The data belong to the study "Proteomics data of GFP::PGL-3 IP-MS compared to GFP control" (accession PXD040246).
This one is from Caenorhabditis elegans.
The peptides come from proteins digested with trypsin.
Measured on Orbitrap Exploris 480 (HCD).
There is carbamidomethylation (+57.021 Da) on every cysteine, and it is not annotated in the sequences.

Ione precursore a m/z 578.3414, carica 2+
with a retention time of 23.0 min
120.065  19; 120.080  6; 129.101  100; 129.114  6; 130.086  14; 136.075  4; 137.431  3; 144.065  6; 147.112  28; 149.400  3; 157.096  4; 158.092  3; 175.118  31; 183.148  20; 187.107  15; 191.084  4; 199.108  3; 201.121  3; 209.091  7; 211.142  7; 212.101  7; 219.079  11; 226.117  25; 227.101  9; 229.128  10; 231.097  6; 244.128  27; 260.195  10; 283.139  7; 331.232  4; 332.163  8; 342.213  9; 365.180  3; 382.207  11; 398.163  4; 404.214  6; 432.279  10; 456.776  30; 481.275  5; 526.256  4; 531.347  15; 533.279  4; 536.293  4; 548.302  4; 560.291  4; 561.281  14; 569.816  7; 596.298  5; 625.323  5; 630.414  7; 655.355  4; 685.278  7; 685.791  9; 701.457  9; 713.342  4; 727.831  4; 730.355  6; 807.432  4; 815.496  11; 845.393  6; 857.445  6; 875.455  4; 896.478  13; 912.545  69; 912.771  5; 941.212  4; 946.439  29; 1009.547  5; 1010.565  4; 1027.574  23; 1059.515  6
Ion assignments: y1 (147.112), y2 (260.195), y3 (331.232), y4 (432.279), y5 (531.347), y6 (630.414), y7 (701.457), y8 (815.496), y9 (912.545), y9++ (456.776), y10 (1027.574), b2 (244.128), b5 (526.256), b6 (625.323), b9 (896.478), y1-H2O (129.101), y1-NH3 (130.086), b2-H2O (226.117), b2-NH3 (227.101), b8-H2O (807.432), internal VT (201.121), internal PN (212.101), internal PNA (283.139), internal PNAV (382.207), internal DPNA (398.163), internal PNAVV (481.275)
Best candidate: KDPNAVVTALK
Posterior probability: 99%
Mods: none
Theoretical neutral mass: 1154.6659 Da
Intensity explained: 57%
Backbone bonds with an ion: 10 of 10
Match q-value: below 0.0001
From protein: Serine/threonine-protein kinase max-2 (max-2, G5EGQ3)
Residues: 82-92
Taxon: Caenorhabditis elegans
Neutral mass: 1154.668 Da
Stretches of unproven order: none